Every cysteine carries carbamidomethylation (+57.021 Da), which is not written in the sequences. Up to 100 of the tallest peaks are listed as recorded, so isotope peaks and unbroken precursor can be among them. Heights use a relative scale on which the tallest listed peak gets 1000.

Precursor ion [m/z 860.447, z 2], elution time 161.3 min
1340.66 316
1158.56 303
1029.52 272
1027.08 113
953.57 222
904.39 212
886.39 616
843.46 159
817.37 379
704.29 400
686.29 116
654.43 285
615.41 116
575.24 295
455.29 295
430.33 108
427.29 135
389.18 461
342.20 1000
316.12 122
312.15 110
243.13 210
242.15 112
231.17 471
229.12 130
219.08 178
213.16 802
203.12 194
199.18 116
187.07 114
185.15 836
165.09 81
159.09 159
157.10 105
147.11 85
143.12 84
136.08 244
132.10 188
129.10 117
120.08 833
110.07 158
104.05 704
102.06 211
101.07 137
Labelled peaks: 101.07 (imm. Q), 102.06 (imm. E), 104.05 (imm. M), 132.10 (y(1)), 136.08 (imm. Y), 213.16 (b(2)), 231.17 (y(2)), 342.20 (b(3)), 389.18 (PYQ internal), 427.29 (a(4)), 455.29 (b(4)), 575.24 (PYQGE internal), 704.29 (PYQGEE internal), 843.46 (b(7)), 1029.52 (b(9)), 1158.56 (b(10)), 1340.66 (b(12)-H2O)
Likeliest peptide: VLELPYQGEELSMVI (prob. 99%)
Elemental formula: C78H126N16O25S
Monoisotopic mass: 1718.8801 Da
Protein: Leukocyte elastase inhibitor (SERPINB1, P30740)
Residues: 216-230
Measured neutral mass: 1718.879 Da
Peptide ends: one end was not made by the enzyme
Order taken from the database: V1-L2, P5-Q7, G8-E9, L11-M13

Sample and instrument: The sample was obtained from Homo sapiens. Experimental condition: material: saliva. Protein digestion was performed with trypsin. MS/MS acquired on Q Exactive.